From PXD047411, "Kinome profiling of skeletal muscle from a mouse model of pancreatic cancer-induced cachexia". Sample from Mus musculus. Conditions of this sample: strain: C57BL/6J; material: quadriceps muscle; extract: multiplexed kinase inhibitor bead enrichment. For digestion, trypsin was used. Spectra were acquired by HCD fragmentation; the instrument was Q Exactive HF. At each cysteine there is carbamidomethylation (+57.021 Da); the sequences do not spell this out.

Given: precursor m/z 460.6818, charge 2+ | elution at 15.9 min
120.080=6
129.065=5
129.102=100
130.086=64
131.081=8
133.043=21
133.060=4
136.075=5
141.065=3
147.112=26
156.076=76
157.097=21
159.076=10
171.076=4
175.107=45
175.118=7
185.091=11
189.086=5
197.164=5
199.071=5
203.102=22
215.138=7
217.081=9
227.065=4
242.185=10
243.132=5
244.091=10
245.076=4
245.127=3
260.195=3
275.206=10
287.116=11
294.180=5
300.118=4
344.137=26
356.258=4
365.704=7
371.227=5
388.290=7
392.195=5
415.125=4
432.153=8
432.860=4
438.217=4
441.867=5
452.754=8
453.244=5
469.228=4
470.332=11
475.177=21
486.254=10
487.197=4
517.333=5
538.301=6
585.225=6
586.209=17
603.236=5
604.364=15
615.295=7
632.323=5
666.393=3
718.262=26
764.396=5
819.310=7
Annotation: 156.076 (y1 +H) | 287.116 (y2 +M) | 344.137 (y3 +G) | 475.177 (y4 +M) | 603.236 (y5 +Q) | 718.262 (y6 +D) | 819.310 (y7 +T) | 203.102 (b2 +TT) | 586.209 (y5-NH3) | 185.091 (b2-H2O) | 300.118 (b3-H2O) | 175.107 (a2) | 432.153 (internal DQMG)
Assignment: TTDQMGMH
Confidence in the match: almost certain
Modified residues: none
Matched intensity: 35%
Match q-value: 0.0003
From protein: Titin (Ttn, A2ASS6)
Location: 780-787
Species: Mus musculus
Specificity: one end was not made by the enzyme